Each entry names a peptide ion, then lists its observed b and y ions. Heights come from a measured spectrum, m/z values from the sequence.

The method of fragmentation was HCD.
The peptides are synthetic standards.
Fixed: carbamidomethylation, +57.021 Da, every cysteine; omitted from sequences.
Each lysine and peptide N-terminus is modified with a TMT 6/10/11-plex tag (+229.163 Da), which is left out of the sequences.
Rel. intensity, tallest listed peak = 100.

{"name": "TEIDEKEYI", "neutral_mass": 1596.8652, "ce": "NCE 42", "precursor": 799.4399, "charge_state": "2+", "x": [295.165,331.218,460.260,573.345,587.840,652.361,688.371,733.893,781.466,817.414,910.508,1025.535,1138.619,1267.662], "I": [2,38,83,24,12,19,100,4,21,29,26,12,5,4], "ion": ["y2","b1","b2","b3","b6^2","b7^2","b4","b8^2","y4","b5","y5","y6","y7","y8"]}

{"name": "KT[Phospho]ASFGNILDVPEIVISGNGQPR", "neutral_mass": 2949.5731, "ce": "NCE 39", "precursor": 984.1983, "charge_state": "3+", "x": [175.119,272.172,294.218,384.725,420.243,457.252,565.804,587.428,622.826,628.316,679.368,715.348,735.910,793.423,828.432,842.957,927.501,1040.585,1169.627,1266.680,1365.749,1480.775,1593.859], "I": [15,24,18,16,11,5,8,13,48,20,22,41,29,45,38,8,39,22,13,100,17,15,8], "ion": ["y1","y2","b1^2","b2^2","b3^2","y4","b6^2","b1","b7^2","y6","b8^2","y7","b9^2","b10^2","y8","b11^2","y9","y10","y11","y12","y13","y14","y15"]}

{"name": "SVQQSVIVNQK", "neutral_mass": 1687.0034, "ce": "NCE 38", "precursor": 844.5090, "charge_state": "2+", "x": [317.202,376.276,416.271,504.334,544.329,618.377,672.388,717.446,759.420,858.488,929.598,971.572,1016.630,1070.641,1144.689,1184.684,1272.747,1312.742,1371.816], "I": [100,60,67,37,59,69,38,47,56,57,11,39,18,19,8,7,6,3,3], "ion": ["b1","y1","b2","y2","b3","y3","b4","y4","b5","b6","y6","b7","y7","b8","y8","b9","y9","b10","y10"]}

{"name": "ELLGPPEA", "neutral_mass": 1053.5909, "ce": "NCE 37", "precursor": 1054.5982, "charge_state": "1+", "x": [219.098,316.150,359.213,413.203,470.225,472.297,585.381,642.402,739.455], "I": [2,25,100,36,3,100,48,45,4], "ion": ["y2","y3","b1","y4","y5","b2","b3","b4","b5"]}

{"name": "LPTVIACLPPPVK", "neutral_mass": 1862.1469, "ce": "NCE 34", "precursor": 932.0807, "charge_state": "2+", "x": [343.254,376.276,440.307,541.355,572.397,640.423,669.450,753.507,760.957,766.502,824.544,879.586,984.575,1039.617,1097.659,1110.654,1223.738,1520.907], "I": [50,16,2,5,11,15,21,14,2,100,9,6,14,4,20,7,4,4], "ion": ["b1","y1","b2","b3","y3","b4","y4","b5","y12^2","y5","b6","y6","b7","y7","b8","y8","y9","y12"]}

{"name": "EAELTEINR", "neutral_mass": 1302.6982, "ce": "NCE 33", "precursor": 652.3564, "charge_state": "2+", "x": [175.119,289.162,359.213,402.246,430.250,531.289,559.292,632.336,672.377,745.420,773.424,874.463,902.467,945.500,1015.551,1129.594], "I": [60,2,44,50,15,12,45,16,40,37,29,27,100,56,29,31], "ion": ["y1","y2","b1","y3","b2","y4","b3","y5","b4","y6","b5","y7","b6","y8","b7","b8"]}

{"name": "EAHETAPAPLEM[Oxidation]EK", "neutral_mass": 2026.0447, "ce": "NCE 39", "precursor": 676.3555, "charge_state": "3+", "x": [284.158,326.681,348.679,359.213,376.276,391.202,399.203,430.250,434.722,447.744,483.248,496.270,505.318,518.767,531.789,567.309,580.315,652.354,696.351,781.396,797.399,799.408,868.436,894.480,965.489,991.533,1036.526,1062.570,1159.623], "I": [71,5,77,31,82,13,100,69,81,5,32,65,66,24,5,71,5,34,53,32,50,3,47,11,11,19,13,5,3], "ion": ["b3^2","y3^2","b4^2","b1","y1","y4^2","b5^2","b2","b6^2","y5^2","b7^2","y6^2","y2","b8^2","y7^2","b3","y8^2","y3","b4","y4","b5","y12^2","b6","y5","b7","y6","b8","y7","y8"]}

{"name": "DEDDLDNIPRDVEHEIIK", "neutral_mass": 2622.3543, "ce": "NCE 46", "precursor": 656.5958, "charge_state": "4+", "x": [345.197,376.276,434.776,474.240,489.360,589.267,602.444,704.294,706.846,731.486,732.922,764.360,813.894,817.378,868.545,878.415,932.405,946.945,1046.448,1159.532], "I": [20,100,1,12,77,27,33,58,3,13,2,26,7,7,1,20,32,1,13,5], "ion": ["b1","y1","y5^2","b2","y2","b3","y3","b4","b10^2","y4","y10^2","b11^2","b12^2","b5","y5","b13^2","b6","b14^2","b7","b8"]}

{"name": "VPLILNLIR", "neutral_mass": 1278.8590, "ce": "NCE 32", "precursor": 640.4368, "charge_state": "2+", "x": [175.119,329.239,476.321,515.330,539.375,628.414,652.460,741.498,765.544,854.582,879.586,951.635,992.671,1105.755], "I": [12,72,2,1,3,3,8,3,4,2,7,100,6,4], "ion": ["y1","b1","y8^2","y4","b3","y5","b4","y6","b5","y7","b6","y8","b7","b8"]}

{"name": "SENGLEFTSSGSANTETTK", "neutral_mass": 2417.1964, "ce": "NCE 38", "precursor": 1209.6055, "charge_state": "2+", "x": [317.202,376.276,446.245,477.323,560.288,578.371,617.309,707.414,730.393,808.461,859.436,922.504,993.541,1006.504,1080.573,1107.552,1137.595,1194.584,1224.627,1281.616,1311.659,1338.637,1412.707,1425.670,1496.707,1559.775,1610.750,1688.818], "I": [35,71,52,59,43,67,62,27,65,28,100,24,13,39,12,21,19,11,18,6,21,6,14,9,3,10,5,4], "ion": ["b1","y1","b2","y2","b3","y3","b4","y4","b5","y5","b6","y6","y7","b7","y8","b8","y9","b9","y10","b10","y11","b11","y12","b12","b13","y13","b14","y14"]}

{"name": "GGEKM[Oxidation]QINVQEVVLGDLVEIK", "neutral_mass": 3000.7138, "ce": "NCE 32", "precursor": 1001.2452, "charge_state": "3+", "x": [376.276,473.256,489.360,553.307,609.849,618.402,666.871,716.405,717.471,780.434,830.555,844.956,894.490,944.024,945.582,1000.566,1002.603,1029.077,1086.590,1115.687,1143.132,1214.756,1313.824], "I": [46,7,22,9,9,33,24,26,17,22,22,65,63,65,13,100,57,7,15,35,7,15,7], "ion": ["y1","b3","y2","b6^2","b7^2","y3","b8^2","b9^2","y4","b10^2","y5","b11^2","b12^2","b13^2","y6","b14^2","y7","b15^2","b16^2","y8","b17^2","y9","y10"]}

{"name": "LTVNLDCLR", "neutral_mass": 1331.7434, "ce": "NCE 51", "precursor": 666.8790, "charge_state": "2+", "x": [175.119,288.203,343.254,444.302,448.234,543.370,563.261,657.413,676.345,770.497,790.388,885.524,889.456,990.504], "I": [100,14,66,79,58,35,5,51,4,4,3,8,3,3], "ion": ["y1","y2","b1","b2","y3","b3","y4","b4","y5","b5","y6","b6","y7","y8"]}

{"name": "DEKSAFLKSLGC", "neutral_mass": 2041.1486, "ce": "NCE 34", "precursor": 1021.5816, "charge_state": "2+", "x": [179.048,236.070,345.197,474.240,568.821,625.363,784.965,793.444,803.992,831.498,847.508,849.487,904.050,906.528,918.530,932.561,989.567,1053.596,1124.634,1136.635,1211.666,1249.719,1568.923,1697.966], "I": [11,10,68,25,10,8,32,42,100,31,65,96,41,24,23,48,29,20,14,34,17,29,5,3], "ion": ["y1","y2","b1","b2","b6^2","b7^2","y10^2","y5","b8^2","b3","b9^2","y11^2","b10^2","y6","b4","b11^2","b5","y7","y8","b6","y9","b7","y10","y11"]}